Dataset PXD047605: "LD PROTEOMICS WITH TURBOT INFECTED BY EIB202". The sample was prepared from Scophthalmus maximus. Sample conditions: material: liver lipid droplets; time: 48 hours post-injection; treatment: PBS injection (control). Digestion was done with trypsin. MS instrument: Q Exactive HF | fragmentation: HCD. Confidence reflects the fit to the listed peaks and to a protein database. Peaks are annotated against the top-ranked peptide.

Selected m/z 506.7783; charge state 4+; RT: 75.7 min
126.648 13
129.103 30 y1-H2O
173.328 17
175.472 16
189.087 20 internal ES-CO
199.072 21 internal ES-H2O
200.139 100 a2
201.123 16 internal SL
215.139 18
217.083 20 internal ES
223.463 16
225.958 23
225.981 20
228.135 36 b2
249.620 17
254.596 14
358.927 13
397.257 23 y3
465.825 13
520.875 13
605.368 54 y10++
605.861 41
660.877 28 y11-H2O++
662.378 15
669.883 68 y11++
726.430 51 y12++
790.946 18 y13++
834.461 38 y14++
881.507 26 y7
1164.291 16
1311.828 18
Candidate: NLESEIESLKEELIHLK
Confidence in the match: 0.99
Lower-ranked matches: nothing close
Mods: none | Formula: C89H150N22O31 | Precursor mass error: +0.2 ppm | Intensity explained: 66% | Cleavages seen: 8 of 16 | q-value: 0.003 | Cleavage: one end was not made by the enzyme | Stretches of unproven order: N1-L2, S8-K10, E11-I14, H15-K17